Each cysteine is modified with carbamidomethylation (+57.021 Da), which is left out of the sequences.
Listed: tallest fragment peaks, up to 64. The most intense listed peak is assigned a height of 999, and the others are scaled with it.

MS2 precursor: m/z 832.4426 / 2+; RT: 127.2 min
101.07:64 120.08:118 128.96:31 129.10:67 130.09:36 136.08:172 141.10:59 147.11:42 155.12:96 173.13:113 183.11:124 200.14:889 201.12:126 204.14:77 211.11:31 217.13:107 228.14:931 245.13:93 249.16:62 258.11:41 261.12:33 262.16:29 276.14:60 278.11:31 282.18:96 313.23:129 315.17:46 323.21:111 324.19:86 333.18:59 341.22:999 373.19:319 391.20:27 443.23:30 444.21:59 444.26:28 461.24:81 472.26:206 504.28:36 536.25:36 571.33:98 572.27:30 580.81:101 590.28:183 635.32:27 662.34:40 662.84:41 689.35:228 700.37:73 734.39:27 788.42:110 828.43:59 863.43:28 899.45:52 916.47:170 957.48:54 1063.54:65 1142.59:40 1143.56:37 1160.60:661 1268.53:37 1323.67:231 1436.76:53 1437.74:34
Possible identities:
* NLLYPFQVVEQEGK, 0.99
Molecular formula: C77H118N18O23; Calculated monoisotopic mass: 1662.8617 Da; Error: +5.4 ppm; Intensity explained: 87%; Bonds covered: 12 of 13; Source protein: Small ribosomal subunit protein uS9m (MRPS9, O94150); Stretches of unproven order: N1-L2
Fragment ions:
* 101.07 = Q immonium
* 120.08 = F immonium
* 129.10 = y(1)-H2O
* 130.09 = y(1)-NH3
* 136.08 = Y immonium
* 147.11 = y(1)
* 200.14 = a(2)
* 204.14 = y(2)
* 211.11 = b(2)-NH3
* 217.13 = int. PF-CO
* 228.14 = b(2)
* 245.13 = int. PF
* 258.11 = int. EQ
* 261.12 = int. YP
* 276.14 = int. FQ
* 313.23 = a(3)
* 315.17 = y(3)-H2O
* 323.21 = b(3)-H2O
* 324.19 = b(3)-NH3
* 333.18 = y(3)
* 341.22 = b(3)
* 373.19 = int. PFQ
* 443.23 = y(4)-H2O
* 444.21 = y(4)-NH3
* 461.24 = y(4)
* 472.26 = int. PFQV
* 504.28 = b(4)
* 536.25 = int. YPFQ
* 571.33 = int. PFQVV
* 572.27 = y(5)-H2O
* 580.81 = y(10)++
* 590.28 = y(5)
* 662.34 = y(11)++
* 662.84 = y(11)++ M+1
* 689.35 = y(6)
* 700.37 = int. PFQVVE
* 788.42 = y(7)
* 899.45 = y(8)-NH3
* 916.47 = y(8)
* 1063.54 = y(9)
* 1142.59 = y(10)-H2O
* 1143.56 = y(10)-NH3
* 1160.60 = y(10)
* 1323.67 = y(11)
* 1436.76 = y(12)

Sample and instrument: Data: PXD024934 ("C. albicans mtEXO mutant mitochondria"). Organism(s): Candida albicans. Sample conditions: material: isolated mitochondria; extract: FASP trypsin digest. Protease: trypsin. The fragmentation method was HCD, and the measurements were made on LTQ Orbitrap Elite.